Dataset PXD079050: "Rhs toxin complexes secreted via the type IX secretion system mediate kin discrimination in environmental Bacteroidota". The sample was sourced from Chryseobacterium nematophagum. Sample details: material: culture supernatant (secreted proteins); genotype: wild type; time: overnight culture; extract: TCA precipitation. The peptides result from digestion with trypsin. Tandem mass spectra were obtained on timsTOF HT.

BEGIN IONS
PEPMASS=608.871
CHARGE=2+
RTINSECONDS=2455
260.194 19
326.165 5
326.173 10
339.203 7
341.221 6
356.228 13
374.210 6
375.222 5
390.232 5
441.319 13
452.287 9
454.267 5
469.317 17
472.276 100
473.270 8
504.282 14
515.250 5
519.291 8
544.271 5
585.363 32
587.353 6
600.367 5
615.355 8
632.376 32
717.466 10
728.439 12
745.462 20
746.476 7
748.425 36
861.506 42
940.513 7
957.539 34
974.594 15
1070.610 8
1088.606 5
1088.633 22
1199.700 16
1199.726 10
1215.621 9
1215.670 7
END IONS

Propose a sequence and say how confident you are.
1. KNILYIPN[Deamidated]IK 0.99

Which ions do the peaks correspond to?
mz,ion
260.194,y2
326.173,internal IPN[Deamidated]
339.203,b3-NH3
341.221,internal NIL
356.228,b3
374.210,internal YIP
375.222,y3
441.319,a4
452.287,b4-NH3
454.267,y4-H2O
469.317,b4
472.276,y4
504.282,internal NILY
585.363,y5
615.355,b5-NH3
632.376,b5
717.466,a6
728.439,b6-NH3
745.462,b6
748.425,y6
861.506,y7
940.513,b8-NH3
957.539,b8
974.594,y8
1070.610,b9
1088.633,y9

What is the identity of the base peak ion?
m/z 472.276 is identified as y4, representing the last 4 residues (PNIK), charge 1+.

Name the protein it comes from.
1-phosphatidylinositol phosphodiesterase (D1632_04085, A0A3M7LGE2), residues 278 to 287 (other genes whose proteins hold it: 1).